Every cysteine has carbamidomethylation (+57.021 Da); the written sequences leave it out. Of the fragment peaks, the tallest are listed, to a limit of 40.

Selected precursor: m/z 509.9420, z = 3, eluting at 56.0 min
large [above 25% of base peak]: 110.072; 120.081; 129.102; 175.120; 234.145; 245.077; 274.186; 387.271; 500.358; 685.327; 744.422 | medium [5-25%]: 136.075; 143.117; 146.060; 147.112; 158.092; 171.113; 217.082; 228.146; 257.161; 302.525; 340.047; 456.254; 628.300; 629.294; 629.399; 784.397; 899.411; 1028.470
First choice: ARLDGDGVDELIVR [high, 99%]
PTMs: none | Molecular formula: C64H110N20O23 | Precursor error: -0.7 ppm | Matched intensity: 71% | Bond coverage: 10 of 13 | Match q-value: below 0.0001 | Observed mass: 1526.804 Da
Labelled peaks:
- 158.09: y1-NH3
- 175.12: y1
- 217.08: DE-CO internal
- 228.15: b2
- 245.08: DE internal
- 257.16: y2-NH3
- 274.19: y2
- 387.27: y3
- 456.25: b4
- 500.36: y4
- 628.30: b6
- 629.40: y5
- 685.33: b7
- 744.42: y6
- 784.40: b8
- 899.41: b9
- 1028.47: b10

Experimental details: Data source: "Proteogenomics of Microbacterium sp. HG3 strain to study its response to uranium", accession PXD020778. Sample origin: Microbacterium sp. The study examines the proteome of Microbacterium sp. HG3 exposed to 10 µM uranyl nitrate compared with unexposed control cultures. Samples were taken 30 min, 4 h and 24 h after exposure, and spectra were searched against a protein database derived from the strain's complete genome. Sample details: strain: HG3. The protease here was trypsin. MS/MS acquired on Q Exactive HF.